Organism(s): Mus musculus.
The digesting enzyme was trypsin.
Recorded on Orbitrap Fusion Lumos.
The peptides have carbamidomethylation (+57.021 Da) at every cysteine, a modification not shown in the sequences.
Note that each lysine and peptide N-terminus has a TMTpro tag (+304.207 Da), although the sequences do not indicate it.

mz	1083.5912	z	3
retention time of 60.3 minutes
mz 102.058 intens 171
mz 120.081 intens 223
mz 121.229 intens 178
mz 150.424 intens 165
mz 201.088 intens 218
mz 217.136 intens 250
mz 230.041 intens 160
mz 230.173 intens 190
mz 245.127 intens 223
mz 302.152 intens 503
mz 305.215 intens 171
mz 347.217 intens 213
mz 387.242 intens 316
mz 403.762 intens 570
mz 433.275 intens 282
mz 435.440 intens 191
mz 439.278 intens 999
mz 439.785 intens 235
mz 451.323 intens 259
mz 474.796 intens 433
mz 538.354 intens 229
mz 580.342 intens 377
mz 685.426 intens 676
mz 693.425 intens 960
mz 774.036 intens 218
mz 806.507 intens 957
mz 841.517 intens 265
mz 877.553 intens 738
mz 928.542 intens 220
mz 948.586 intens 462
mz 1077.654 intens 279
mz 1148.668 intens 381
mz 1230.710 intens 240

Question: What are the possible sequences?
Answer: QFLLAAEAIDDIPFGITSNSGVFSK, good, 90%

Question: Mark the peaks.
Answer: {"451.323": "y1", "538.354": "y2", "685.426": "y3", "841.517": "y5", "928.542": "y6", "433.275": "b1", "580.342": "b2", "693.425": "b3", "806.507": "b4", "877.553": "b5", "948.586": "b6", "1148.668": "b8", "201.088": "int AE", "217.136": "int PF-CO", "245.127": "int PF", "302.152": "int PFG", "120.081": "imm. F", "305.215": "tag ion"}

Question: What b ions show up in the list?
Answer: b1, b2, b3, b4, b5, b6 and b8.

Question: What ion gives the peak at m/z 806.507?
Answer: m/z 806.507, ion b4, the first 4 residues (QFLL), charge 1+.